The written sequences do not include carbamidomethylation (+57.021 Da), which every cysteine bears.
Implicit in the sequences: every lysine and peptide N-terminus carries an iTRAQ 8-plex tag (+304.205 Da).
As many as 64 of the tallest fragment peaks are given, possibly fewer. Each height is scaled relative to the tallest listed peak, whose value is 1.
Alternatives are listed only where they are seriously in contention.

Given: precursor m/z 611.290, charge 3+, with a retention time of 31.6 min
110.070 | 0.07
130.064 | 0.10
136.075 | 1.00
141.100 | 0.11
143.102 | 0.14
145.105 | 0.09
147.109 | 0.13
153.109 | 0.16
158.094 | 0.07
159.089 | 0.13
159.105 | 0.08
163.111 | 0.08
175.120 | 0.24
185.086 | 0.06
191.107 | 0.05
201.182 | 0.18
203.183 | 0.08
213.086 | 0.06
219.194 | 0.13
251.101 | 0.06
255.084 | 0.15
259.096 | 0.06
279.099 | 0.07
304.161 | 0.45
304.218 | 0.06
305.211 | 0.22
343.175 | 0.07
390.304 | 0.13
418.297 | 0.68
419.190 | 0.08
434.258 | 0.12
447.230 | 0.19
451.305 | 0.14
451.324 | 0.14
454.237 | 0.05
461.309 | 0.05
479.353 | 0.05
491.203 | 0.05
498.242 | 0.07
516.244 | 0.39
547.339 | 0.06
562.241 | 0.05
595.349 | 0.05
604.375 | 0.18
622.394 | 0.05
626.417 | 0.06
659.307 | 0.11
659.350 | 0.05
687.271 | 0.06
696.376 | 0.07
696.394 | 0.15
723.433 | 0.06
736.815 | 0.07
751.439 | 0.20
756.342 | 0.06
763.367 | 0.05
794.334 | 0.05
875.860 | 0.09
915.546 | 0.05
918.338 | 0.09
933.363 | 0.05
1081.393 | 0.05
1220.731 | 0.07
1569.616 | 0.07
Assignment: IWFYGDDDPN(deam)ER
P(correct): 99%
Calculated monoisotopic mass: 1830.8367 Da | Explained intensity: 49% | Cleavages seen: 8 of 11 | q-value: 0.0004 | Residues whose order the peaks leave open: G5-D8
Matched peaks:
mz,ion
136.08,imm Y
158.09,y1-NH3
159.09,imm W
175.12,y1
213.09,internal DP
304.16,y2
305.21,tag ion
390.30,a1
418.30,b1
419.19,y3
516.24,y4
604.38,b2
751.44,b3
918.34,y8
1081.39,y9

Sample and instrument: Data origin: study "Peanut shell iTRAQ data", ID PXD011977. Sample organism: Arachis hypogaea. Proteins were digested with trypsin. Which instrument? TripleTOF 5600.